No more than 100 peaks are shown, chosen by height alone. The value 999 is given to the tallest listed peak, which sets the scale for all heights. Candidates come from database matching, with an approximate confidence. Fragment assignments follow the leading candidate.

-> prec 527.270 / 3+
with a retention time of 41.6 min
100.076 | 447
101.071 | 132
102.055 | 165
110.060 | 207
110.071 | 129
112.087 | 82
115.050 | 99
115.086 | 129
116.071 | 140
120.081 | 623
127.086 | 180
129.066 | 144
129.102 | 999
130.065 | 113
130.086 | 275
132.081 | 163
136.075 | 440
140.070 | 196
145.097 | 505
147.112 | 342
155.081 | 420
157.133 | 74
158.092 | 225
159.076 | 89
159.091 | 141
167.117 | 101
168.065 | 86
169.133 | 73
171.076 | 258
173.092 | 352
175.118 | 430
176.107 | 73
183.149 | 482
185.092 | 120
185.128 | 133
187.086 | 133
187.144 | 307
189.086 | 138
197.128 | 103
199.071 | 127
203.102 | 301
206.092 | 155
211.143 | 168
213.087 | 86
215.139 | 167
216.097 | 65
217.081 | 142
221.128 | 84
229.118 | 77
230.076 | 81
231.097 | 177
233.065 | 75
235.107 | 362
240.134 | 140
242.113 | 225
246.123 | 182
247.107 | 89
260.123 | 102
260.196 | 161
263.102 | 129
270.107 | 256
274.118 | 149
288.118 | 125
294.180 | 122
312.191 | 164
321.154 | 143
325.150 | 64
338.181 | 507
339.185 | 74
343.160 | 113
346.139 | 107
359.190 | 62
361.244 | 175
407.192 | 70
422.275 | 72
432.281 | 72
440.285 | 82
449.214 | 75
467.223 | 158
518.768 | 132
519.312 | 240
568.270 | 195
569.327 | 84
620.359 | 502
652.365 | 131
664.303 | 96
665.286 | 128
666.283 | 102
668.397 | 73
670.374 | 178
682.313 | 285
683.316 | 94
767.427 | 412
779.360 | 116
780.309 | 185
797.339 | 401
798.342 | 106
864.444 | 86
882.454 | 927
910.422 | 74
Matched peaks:
- y1 +R, 175.12
- y2 +Y, 338.18
- y3 +E, 467.22
- y4 +T, 568.27
- y5 +N, 682.31
- y6 +D, 797.34
- y7 +L, 910.42
- b2 +TE, 231.10
- b3 +K, 359.19
- b5 +PI, 569.33
- b6 +T, 670.37
- y1-17, 158.09
- y2-17, 321.15
- y3-18, 449.21
- y5-18, 664.30
- y5-17, 665.29
- y6-17, 780.31
- b2-18, 213.09
- b6-18, 652.37
- a2, 203.10
- internal-PIT-18, 294.18
- internal-PIT, 312.19
- internal-LDN, 343.16
- internal-KPIT, 440.29
- imm(E), 102.06
- imm(R-17), 112.09
- imm(Y), 136.08
- y2 iso1, 339.19
- y5-17 iso1, 666.28
- y5 iso1, 683.32
- y6 iso1, 798.34
Peptide: TEKPITLDNTEYR
Match confidence: very high
Mods: none
Formula: C68H110N18O25
Explained intensity: 28%
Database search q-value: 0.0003
From protein: Small ribosomal subunit protein uS10 (bma-rps-20, A0A0K0JRG3)
Taxon: Brugia malayi
Neutral mass: 1578.788 Da
Stretches of unproven order: T1-E2, P4-I5
Likely also present: ATDFTSATLK (2+, m/z 527.77): y1 147.11, b2 173.09, y2 260.20, b3 288.12, y3 361.24, y4 432.28, y5 519.31, y6 620.36, y7 767.43, y8 882.45

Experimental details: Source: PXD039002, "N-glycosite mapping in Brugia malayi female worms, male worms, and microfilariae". The sample originates from Brugia malayi. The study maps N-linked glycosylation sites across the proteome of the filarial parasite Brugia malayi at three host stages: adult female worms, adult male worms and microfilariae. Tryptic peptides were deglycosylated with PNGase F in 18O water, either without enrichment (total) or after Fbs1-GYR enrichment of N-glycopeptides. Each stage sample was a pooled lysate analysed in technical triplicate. The sample: material: microfilariae; time: microfilariae; treatment: PNGase F deglycosylation in 18O water; extract: total tryptic peptides (no enrichment). The protease here was trypsin. Note that the data were acquired on Q Exactive with HCD fragmentation.